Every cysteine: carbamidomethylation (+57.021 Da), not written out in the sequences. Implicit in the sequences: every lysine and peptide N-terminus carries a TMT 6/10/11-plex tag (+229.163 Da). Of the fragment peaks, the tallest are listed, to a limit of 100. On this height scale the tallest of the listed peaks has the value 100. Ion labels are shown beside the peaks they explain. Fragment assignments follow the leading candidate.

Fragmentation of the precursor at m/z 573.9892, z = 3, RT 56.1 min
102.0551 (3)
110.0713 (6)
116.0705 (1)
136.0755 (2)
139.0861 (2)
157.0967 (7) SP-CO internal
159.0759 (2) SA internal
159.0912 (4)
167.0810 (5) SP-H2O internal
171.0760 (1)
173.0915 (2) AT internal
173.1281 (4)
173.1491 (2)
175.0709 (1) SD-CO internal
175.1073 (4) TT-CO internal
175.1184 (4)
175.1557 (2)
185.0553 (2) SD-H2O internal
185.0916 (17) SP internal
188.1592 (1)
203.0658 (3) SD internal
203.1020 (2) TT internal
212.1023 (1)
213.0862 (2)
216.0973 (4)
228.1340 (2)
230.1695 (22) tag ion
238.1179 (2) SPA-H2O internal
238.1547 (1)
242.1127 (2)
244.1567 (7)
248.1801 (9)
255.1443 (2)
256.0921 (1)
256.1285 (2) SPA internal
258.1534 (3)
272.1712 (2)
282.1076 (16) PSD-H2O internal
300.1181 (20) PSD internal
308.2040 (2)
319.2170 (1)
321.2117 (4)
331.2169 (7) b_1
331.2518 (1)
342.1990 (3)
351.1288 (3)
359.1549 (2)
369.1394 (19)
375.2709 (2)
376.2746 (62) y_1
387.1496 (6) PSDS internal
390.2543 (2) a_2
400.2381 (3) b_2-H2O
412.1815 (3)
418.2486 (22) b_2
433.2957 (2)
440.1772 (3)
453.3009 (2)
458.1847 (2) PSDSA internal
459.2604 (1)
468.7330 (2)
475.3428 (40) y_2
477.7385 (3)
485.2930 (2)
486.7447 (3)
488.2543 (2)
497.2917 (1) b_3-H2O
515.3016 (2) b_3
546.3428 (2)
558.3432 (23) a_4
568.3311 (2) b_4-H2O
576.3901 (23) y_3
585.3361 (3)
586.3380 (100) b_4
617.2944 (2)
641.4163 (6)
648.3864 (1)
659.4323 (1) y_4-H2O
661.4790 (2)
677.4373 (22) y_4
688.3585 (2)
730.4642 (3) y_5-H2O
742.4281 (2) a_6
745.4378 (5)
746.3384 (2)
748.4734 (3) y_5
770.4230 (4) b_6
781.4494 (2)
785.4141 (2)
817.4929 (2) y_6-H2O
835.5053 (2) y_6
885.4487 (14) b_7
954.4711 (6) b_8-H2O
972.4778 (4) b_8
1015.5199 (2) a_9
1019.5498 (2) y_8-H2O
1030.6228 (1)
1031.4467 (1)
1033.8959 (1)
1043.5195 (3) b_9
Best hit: TSPAPSDSATTVK
How sure: 0.99
Formula: C68[13C]8H128N16[15N]2O26
Theoretical neutral mass: 1718.9456 Da
Share of listed intensity explained: 74%
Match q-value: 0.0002
Residues whose order the peaks leave open: P5-S6

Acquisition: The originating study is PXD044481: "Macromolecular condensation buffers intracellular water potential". Biological source: Mus musculus. The proteins were cleaved with trypsin. Precursors were fragmented using HCD; instrument: Q Exactive.